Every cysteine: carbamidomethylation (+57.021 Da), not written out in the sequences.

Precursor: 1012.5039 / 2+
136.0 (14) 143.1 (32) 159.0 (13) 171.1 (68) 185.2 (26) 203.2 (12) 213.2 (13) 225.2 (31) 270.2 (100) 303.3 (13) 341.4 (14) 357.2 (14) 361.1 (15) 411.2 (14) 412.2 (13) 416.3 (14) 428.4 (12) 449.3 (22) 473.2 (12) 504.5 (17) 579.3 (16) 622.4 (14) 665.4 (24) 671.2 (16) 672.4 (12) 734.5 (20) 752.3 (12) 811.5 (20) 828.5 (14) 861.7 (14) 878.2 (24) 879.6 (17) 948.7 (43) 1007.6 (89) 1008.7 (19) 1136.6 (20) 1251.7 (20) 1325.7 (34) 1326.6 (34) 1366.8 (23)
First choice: GLVVSSDDDEPVTMYLRK (confidence 99%)
Chemical formula: C87H142N22O31S
Share of listed intensity explained: 54%
Source protein: DNA-directed RNA polymerase subunit alpha (rpoA, A0QSL8)
Residues: 82-99
Order taken from the database: G1-L2, S5-D7, P11-V12, T13-M14, R17-K18
Marked peaks:
136.0 (14)(Imm-Y) 143.1 (32)(a2) 159.0 (13)(none) 171.1 (68)(b2) 185.2 (26)(none) 203.2 (12)(none) 213.2 (13)(none) 225.2 (31)(none) 270.2 (100)(b3) 303.3 (13)(y2) 341.4 (14)(a4) 357.2 (14)(none) 361.1 (15)(none) 411.2 (14)(none) 412.2 (13)(none) 416.3 (14)(y3) 428.4 (12)(a5) 449.3 (22)(none) 473.2 (12)(none) 504.5 (17)(none) 579.3 (16)(y4) 622.4 (14)(none) 665.4 (24)(none) 671.2 (16)(none) 672.4 (12)(none) 734.5 (20)(none) 752.3 (12)(none) 811.5 (20)(y6) 828.5 (14)(y14++) 861.7 (14)(none) 878.2 (24)(y15++) 879.6 (17)(none) 948.7 (43)(none) 1007.6 (89)(y8) 1008.7 (19)(y8 isotope) 1136.6 (20)(y9) 1251.7 (20)(y10) 1325.7 (34)(none) 1326.6 (34)(none) 1366.8 (23)(y11)

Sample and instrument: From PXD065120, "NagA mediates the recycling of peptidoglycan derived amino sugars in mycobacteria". Taxonomy: Mycolicibacterium smegmatis. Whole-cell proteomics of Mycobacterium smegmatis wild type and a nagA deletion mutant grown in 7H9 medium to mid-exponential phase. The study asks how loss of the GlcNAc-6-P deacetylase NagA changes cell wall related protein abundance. The sample: material: whole cells; medium: Middlebrook 7H9; time: mid-exponential phase (OD600 0.8); genotype: wild type. The proteins had been digested by trypsin. Mass spectrometer used: Orbitrap Fusion. The fragment scans are low resolution (about ±0.5 m/z).